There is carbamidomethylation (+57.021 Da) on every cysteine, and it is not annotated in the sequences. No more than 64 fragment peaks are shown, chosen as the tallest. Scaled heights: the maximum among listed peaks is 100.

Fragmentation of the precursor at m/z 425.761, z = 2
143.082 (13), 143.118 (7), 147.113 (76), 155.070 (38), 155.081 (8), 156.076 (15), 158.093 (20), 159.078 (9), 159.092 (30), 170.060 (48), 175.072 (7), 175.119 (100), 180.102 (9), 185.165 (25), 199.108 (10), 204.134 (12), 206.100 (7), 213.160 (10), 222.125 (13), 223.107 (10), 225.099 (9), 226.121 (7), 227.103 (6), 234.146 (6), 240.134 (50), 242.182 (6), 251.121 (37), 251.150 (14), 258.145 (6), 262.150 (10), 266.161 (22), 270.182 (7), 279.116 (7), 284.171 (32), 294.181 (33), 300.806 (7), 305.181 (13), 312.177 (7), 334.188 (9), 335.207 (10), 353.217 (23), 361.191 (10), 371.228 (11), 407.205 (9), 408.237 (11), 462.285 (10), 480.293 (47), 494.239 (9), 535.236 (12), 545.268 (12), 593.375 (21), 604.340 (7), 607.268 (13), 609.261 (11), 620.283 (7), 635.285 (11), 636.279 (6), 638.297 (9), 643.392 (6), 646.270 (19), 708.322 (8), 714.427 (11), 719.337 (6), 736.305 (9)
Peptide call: EKLPVHK
How sure: 75%
Other possibilities: EKIPVHK - 15%
I/L variants: identical fragment masses.
Precursor neutral mass: 849.507 Da
Ions assigned (best match): y1 = 147.113 | b2-H2O = 240.134 | b2 = 258.145 | y2-H2O = 266.161 | y2 = 284.171 | internal PVH = 334.188 | b3-H2O = 353.217 | b3 = 371.228 | y4-H2O = 462.285 | y4 = 480.293 | y5 = 593.375

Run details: The specimen is from Rattus norvegicus. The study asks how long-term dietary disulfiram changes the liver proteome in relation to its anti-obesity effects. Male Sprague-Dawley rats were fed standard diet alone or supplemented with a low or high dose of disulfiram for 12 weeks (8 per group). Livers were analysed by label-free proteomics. Experimental condition: strain: Sprague-Dawley; material: liver; treatment: none (standard diet alone); dose: 0 mg/kg body weight; medium: standard diet; time: 12 weeks. Protein cleavage by trypsin. Fragmentation: HCD; instrument: Q Exactive.